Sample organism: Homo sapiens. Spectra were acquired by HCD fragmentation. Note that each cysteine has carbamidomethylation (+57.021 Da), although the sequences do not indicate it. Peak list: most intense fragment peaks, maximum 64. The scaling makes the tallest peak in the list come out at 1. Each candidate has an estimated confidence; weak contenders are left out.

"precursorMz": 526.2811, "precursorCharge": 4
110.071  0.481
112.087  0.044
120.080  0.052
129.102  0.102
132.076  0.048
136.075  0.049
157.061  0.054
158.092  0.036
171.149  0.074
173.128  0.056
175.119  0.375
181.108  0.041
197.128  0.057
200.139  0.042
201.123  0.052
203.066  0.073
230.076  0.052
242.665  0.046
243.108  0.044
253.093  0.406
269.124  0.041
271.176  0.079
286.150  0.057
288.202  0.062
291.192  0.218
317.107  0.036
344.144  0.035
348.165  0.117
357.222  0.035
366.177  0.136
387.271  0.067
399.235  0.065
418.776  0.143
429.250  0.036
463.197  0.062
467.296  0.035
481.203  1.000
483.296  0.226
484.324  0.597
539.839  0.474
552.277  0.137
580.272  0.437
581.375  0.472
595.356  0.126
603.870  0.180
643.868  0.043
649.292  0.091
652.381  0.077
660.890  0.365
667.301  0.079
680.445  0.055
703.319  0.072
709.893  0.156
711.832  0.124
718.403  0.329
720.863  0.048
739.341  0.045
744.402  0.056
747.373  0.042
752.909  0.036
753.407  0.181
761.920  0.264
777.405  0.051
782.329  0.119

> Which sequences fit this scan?
1. HDLDVSDNQLERVPPVIR (prob. 99%)

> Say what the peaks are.
ion	m/z
y1+	175.119
y2+	288.202
y3+	387.271
y4+	484.324
y4++	242.665
y5+	581.375
y5++	291.192
y6+	680.445
y7++	418.776
y8++	483.296
y9++	539.839
y10++	603.870
y11++	660.890
y12++	718.403
y13++	761.920
b2+	253.093
b3+	366.177
b4+	481.203
b5+	580.272
b6+	667.301
b7+	782.329
b12++	711.832
y1-NH3+	158.092
y2-NH3+	271.176
y4-NH3+	467.296
y10-NH3++	595.356
y11-NH3++	652.381
y12-NH3++	709.893
y13-H2O++	752.909
y13-NH3++	753.407
b3-H2O+	348.165
b4-H2O+	463.197
b6-H2O+	649.292
b12-NH3++	703.319
a5+	552.277
VP internal	197.128
SD internal	203.066
DN internal	230.076
NQ internal	243.108
ER internal	286.150
SDN internal	317.107
DLD internal	344.144
LER internal	399.235
imm(H)	110.071
imm(R-NH3)	112.087

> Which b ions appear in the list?
b2, b3, b4, b5, b6, b7 and b12.

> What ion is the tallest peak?
The m/z 481.203 peak is b4+, meaning the first 4 residues (HDLD), charge 1+.

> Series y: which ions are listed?
y1, y2, y3, y4, y5, y6, y7, y8, y9, y10, y11, y12 and y13.

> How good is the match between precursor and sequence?
The error is +1.7 ppm, given a calculated m/z of 526.2802.